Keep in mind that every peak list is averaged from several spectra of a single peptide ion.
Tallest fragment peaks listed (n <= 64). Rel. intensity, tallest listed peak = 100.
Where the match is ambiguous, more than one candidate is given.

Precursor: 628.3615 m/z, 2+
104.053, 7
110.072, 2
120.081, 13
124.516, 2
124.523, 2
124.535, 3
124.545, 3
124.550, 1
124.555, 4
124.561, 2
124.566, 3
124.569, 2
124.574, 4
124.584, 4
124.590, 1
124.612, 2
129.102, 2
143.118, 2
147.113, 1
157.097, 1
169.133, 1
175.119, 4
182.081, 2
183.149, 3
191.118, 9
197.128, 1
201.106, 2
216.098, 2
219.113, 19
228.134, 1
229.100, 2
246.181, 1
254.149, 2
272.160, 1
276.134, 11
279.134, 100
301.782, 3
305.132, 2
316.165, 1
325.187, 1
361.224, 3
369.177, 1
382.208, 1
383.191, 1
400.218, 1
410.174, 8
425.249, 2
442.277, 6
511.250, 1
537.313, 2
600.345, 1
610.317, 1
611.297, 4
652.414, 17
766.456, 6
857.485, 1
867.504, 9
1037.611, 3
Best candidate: FAGLTNPLPVAR
Match confidence: firm, 99%
Matched intensity: 34%; Cleavages seen: 7 of 11; From protein: Bifunctional protein TrpGD (trpGD, P00904); Species: Escherichia coli
Ion assignments: F immonium at 120.081 | y1 at 175.119 | a2 at 191.118 | b2 at 219.113 | internal GLT-18 at 254.149 | internal GLT at 272.160 | b3 at 276.134 | internal NPL at 325.187 | y4-17 at 425.249 | y4 at 442.277 | y6 at 652.414 | y7 at 766.456 | y8 at 867.504 | y10 at 1037.611

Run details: Organism(s): Escherichia coli. Fragmentation | HCD.